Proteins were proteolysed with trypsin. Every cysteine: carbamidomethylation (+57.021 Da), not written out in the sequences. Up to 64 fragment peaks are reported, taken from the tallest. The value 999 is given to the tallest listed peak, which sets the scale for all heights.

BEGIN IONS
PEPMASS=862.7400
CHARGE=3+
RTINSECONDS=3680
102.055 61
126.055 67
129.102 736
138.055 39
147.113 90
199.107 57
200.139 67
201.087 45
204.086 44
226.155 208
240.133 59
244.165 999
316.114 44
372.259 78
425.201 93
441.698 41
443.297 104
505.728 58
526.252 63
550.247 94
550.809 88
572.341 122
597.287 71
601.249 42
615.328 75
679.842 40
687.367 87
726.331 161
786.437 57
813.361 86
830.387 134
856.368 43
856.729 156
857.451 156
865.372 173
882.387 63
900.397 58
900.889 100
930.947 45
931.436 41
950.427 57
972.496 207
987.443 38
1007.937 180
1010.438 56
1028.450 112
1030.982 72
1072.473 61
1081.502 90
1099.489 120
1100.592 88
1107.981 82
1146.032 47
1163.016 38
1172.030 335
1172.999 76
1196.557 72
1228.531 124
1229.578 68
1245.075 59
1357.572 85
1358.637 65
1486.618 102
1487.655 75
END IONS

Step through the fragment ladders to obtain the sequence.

With a charge of 3+, the precursor at m/z 862.7400 amounts to 2585.198 Da as a neutral molecule.

y series from the C-terminal end, starting value H2O + H+ (19.018):
y1 147.113: +128.095 = K
y2 244.165: +97.052 = P
y3 372.259: +128.094 = K
y4 443.297: +71.038 = A
y5 572.341: +129.044 = E
y6 687.367: +115.026 = D
y7 786.437: +99.070 = V
y9 972.496: +186.059 = maybe A + D, or E + G; order not shown
y10 1100.592: +128.096 = K
Between the last y ion and the whole peptide (MH+): 1485.61 = a stretch that the mass alone does not identify

From a start of one proton (1.007), the b ions read from the N-terminal end:
b ion 425.201: +424.194 = a stretch that the mass alone does not identify
b ion 526.252: +101.051 = T
b ion 597.287: +71.035 = A
b ion 726.331: +129.044 = E
b ion 813.361: +87.030 = S
b ion 900.397: +87.036 = S
b ion 1028.450: +128.053 = Q
b ion 1099.489: +71.039 = A
b ion 1228.531: +129.042 = E
b ion 1357.572: +129.041 = E
b ion 1486.618: +129.046 = E

Combined: (424.194 Da)TAESSQAEEEK(186.059 Da)VDEAKPK. These steps give only the mass of each gap.

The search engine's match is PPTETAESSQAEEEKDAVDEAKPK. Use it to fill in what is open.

The gap of 424.194 is PPTE, calculated 424.196.
The gap of 186.059 is DA, calculated 186.064.
The peptide's calculated mass is 2585.198 Da.

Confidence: 99%
Ions assigned:
mz,ion
102.055,imm(E)
129.102,y1-H2O
147.113,y1
199.107,int(PT)
200.139,int(AK)
201.087,int(AE)
226.155,y2-H2O
244.165,y2
316.114,int(DEA)
372.259,y3
425.201,b4
443.297,y4
526.252,b5
572.341,y5
597.287,b6
615.328,y11^2+
679.842,y12^2+
687.367,y6
726.331,b7
786.437,y7
813.361,b8
830.387,y23^3+
856.368,b16-H2O^2+
856.729,precursor-H2O^3+
865.372,b16^2+
882.387,b9-H2O
900.397,b9
900.889,b17^2+
930.947,y17^2+
950.427,b18^2+
972.496,y9
1007.937,b19^2+
1010.438,b10-H2O
1028.450,b10
1030.982,y19^2+
1072.473,b20^2+
1081.502,y20^2+
1099.489,b11
1100.592,y10
1107.981,b21^2+
1146.032,y21^2+
1163.016,b22-H2O^2+
1172.030,b22^2+
1196.557,y22^2+
1228.531,b12
1245.075,y23^2+
1357.572,b13
1486.618,b14